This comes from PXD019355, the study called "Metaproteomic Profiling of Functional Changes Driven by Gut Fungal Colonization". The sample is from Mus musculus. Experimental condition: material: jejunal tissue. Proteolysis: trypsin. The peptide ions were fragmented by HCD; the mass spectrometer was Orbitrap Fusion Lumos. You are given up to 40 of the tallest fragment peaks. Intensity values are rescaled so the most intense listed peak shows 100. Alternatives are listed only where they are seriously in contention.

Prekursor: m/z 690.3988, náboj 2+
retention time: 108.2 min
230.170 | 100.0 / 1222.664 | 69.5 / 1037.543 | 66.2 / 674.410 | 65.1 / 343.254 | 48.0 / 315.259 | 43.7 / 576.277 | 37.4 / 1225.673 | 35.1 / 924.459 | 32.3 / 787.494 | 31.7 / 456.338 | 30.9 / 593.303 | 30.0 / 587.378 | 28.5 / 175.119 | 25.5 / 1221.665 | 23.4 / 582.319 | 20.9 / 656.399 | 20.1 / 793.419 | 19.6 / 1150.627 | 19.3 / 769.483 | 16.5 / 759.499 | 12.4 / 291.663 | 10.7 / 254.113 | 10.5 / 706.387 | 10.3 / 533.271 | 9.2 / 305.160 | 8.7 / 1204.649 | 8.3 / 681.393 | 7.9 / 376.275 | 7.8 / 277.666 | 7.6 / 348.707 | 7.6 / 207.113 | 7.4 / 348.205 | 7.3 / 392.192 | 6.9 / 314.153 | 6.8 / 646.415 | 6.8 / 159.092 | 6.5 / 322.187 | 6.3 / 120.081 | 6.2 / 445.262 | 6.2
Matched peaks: 175.119: y1 +R | 322.187: y2 +F | 593.303: y5 +PSS | 706.387: y6 +I | 793.419: y7 +S | 924.459: y8 +M | 1037.543: y9 +L | 343.254: b1 +(tmt)-I | 456.338: b2 +L | 587.378: b3 +M | 674.410: b4 +S | 787.494: b5 +I | 305.160: y2-NH3 | 392.192: y3-NH3 | 576.277: y5-NH3 | 656.399: b4-H2O | 769.483: b5-H2O | 315.259: a1 | 646.415: a4 | 759.499: a5 | 681.393: precursor-H2O²⁺ | 120.081: imm(F) | 230.170: intact tag
Potential peptides:
- (tmt)-ILMSIPSSFR - firm
Bonds covered: 7 of 9
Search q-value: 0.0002
Organism: Mus musculus
Precursor neutral mass: 1378.783 Da
Termini: one end was not made by the enzyme